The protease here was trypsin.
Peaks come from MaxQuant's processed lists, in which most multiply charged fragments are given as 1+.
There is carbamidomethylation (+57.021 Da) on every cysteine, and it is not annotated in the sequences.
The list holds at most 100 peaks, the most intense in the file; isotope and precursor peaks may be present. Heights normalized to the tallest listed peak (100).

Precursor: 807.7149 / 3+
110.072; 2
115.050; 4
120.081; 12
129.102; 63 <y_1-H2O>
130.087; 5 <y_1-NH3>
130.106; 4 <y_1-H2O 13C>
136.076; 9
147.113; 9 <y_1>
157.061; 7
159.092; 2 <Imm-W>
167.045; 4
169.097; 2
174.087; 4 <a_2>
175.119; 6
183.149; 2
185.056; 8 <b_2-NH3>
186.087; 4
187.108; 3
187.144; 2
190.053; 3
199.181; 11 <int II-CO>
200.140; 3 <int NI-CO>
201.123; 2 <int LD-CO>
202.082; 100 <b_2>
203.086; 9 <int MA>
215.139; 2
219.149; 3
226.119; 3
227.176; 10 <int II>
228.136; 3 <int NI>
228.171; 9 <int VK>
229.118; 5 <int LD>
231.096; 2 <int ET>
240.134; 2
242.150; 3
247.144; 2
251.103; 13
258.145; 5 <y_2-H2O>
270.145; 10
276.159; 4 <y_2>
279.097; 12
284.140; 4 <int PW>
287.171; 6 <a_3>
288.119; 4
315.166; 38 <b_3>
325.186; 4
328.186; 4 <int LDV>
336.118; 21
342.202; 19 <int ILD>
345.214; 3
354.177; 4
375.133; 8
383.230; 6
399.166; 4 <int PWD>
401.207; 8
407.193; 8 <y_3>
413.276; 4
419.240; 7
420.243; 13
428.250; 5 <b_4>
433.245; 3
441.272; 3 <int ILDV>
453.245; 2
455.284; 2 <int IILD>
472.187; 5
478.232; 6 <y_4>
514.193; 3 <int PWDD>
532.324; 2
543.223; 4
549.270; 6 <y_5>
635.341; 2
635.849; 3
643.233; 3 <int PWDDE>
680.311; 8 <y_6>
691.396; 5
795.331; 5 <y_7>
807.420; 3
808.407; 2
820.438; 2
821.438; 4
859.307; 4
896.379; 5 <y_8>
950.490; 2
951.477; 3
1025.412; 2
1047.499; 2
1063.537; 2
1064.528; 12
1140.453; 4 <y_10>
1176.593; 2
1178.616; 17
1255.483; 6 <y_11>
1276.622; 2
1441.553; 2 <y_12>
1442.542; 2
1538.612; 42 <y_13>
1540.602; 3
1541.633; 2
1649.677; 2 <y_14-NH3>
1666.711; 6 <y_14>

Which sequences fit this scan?
  SNIILDVKPWDDETDMAAMEK 0.99

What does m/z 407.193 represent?
Peak at m/z 407.193, assigned y_3: the last 3 residues (MEK), charge 1+.

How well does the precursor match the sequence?
The m/z calculates to 807.7153, so the error is -0.5 ppm.